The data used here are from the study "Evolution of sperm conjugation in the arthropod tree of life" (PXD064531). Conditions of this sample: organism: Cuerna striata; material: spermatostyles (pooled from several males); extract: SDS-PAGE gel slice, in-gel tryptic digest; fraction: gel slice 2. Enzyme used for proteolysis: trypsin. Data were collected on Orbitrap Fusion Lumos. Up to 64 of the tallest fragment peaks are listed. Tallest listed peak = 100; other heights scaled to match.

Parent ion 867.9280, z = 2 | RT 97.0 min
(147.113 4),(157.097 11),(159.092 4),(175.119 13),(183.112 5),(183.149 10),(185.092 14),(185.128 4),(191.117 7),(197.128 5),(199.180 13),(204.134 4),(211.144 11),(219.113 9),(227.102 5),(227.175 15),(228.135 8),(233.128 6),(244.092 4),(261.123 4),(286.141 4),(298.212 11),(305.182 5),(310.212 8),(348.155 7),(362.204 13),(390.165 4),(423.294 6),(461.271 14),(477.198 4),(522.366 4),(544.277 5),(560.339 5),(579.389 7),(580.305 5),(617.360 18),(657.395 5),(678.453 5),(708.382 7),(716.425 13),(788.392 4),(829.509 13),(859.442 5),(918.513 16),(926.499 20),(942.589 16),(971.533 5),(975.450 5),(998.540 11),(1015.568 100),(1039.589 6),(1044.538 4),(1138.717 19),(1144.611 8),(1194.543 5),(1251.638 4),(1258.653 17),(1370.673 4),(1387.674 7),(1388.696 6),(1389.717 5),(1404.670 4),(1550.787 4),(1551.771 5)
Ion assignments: 175.119: y1 +R, 708.382: y5, 918.513: y7 +PI, 1015.568: y8 +P, 1144.611: y9 +E, 1258.653: y10 +N, 185.092: b2 +SP, 348.155: b3 +Y, 477.198: b4 +E, 998.540: y8-NH3, 1370.673: y11-NH3, 157.097: a2, 390.165: internal-PYE, 159.092: imm. W
Plausible peptides:
1. SPYENEPPITVFWR, 0.99
Modified residues: none; Theoretical neutral mass: 1733.8413 Da; Backbone bonds with an ion: 8 of 13; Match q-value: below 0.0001; Protein: Proton-coupled zinc antiporter SLC30A9, mitochondrial (g.15190, A0A1B6GDF3); Protein positions: 127-140; Precursor neutral mass: 1733.841 Da